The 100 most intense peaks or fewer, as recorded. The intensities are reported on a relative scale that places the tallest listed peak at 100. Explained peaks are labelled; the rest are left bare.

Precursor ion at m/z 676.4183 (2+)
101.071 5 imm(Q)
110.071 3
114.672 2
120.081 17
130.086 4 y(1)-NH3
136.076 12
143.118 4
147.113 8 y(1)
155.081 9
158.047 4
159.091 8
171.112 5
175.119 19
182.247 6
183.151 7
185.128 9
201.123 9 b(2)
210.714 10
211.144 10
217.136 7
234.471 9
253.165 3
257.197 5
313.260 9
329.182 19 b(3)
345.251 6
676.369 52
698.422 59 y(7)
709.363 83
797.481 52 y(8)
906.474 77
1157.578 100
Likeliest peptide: SLQLLVPLAAQAK
Est. probability: 90%
PTMs: none
Molecular formula: C62H110N16O17
Species: Chlamydomonas reinhardtii
Order not fixed by the main ion series: S1-L2, P7-A12

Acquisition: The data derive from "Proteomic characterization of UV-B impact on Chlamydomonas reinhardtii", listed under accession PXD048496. The biological material was derived from Chlamydomonas reinhardtii. The sample: material: cells, membrane-enriched pellet; treatment: control (UV-B blocked); time: 16 h; medium: High Salt Medium. Digestion enzyme: trypsin. MS used: Q Exactive HF.